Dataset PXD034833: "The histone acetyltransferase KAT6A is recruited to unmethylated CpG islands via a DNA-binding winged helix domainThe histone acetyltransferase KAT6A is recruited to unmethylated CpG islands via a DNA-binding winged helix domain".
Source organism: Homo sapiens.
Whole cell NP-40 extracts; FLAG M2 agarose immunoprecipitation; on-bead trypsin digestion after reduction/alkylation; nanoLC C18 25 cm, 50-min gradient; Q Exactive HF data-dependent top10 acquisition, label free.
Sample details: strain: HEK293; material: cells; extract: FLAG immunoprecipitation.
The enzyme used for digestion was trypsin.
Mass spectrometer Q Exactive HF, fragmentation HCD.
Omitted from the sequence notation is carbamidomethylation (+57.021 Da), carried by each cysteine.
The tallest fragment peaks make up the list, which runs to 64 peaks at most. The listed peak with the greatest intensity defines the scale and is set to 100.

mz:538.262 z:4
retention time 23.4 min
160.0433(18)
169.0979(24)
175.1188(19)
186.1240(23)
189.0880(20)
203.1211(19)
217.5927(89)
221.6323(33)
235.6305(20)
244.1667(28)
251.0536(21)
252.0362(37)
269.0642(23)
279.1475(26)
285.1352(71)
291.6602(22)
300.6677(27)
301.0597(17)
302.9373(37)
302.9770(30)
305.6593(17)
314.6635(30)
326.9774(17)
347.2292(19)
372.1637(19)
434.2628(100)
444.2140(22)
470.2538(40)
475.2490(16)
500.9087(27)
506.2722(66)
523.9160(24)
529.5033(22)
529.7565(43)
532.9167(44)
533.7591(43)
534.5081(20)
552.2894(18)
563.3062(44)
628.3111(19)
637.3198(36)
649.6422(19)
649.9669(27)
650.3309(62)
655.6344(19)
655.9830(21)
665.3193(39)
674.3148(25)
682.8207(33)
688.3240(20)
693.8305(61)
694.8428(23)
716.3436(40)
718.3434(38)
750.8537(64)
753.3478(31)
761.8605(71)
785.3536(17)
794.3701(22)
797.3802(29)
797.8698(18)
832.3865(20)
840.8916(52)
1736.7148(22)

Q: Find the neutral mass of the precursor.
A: It is 2149.019 Da, since (m/z − 1.00728) × 4 gives that value.

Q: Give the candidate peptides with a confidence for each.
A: GKFHSASASRNEGGNSESSLK
Assignment confidence: 99%

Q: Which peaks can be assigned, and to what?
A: 169.0979: b2-NH3, 186.1240: b2, 235.6305: b4 2+, 279.1475: b5 2+, 285.1352: internal FH, 305.6593: b6-H2O 2+, 314.6635: b6 2+, 347.2292: y3, 434.2628: y4, 470.2538: b4, 500.9087: b15 3+, 533.7591: prec-H2O 4+, 563.3062: y5, 628.3111: b6, 650.3309: y6, 655.6344: y19 3+, 665.3193: b13 2+, 674.3148: y13-NH3 2+, 682.8207: y13 2+, 693.8305: b14 2+, 718.3434: y14 2+, 750.8537: b15 2+, 753.3478: y15-NH3 2+, 761.8605: y15 2+, 785.3536: b16-H2O 2+, 794.3701: b16 2+, 797.3802: y16 2+, 832.3865: y17-NH3 2+, 840.8916: y17 2+

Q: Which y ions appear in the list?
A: y3, y4, y5, y6, y13, y14, y15, y16, y17 and y19.